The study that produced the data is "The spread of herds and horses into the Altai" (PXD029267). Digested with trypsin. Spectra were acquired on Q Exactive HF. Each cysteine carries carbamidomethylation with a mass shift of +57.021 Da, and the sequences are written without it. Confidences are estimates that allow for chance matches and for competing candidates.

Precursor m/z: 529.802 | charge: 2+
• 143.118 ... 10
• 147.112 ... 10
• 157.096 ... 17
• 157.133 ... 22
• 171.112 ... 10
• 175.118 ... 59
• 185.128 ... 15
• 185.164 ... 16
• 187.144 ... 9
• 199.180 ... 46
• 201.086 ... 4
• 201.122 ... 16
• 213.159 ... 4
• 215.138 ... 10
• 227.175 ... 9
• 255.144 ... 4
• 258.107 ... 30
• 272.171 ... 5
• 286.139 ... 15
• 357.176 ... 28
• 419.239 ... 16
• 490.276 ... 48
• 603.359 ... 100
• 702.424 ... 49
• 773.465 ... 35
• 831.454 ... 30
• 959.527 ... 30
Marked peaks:
y1 175.118
y2 272.171
y3 419.239
y4 490.276
y5 603.359
y6 702.424
y7 773.465
y9 959.527
b2 157.096
b3 286.139
b4 357.176
y2-NH3 255.144
int(AV-CO) 143.118
int(LA-CO) 157.133
int(AV) 171.112
int(LA) 185.128
int(VL-CO) 185.164
int(EA) 201.086
int(VL) 213.159
int(GEA) 258.107
Possible sequences:
1. VGEAVLAFPR	0.99
Chemical formula: C49H79N13O13; Monoisotopic mass: 1057.5920 Da; Intensity explained: 80%; Precursor neutral mass: 1057.589 Da; Residues whose order the peaks leave open: none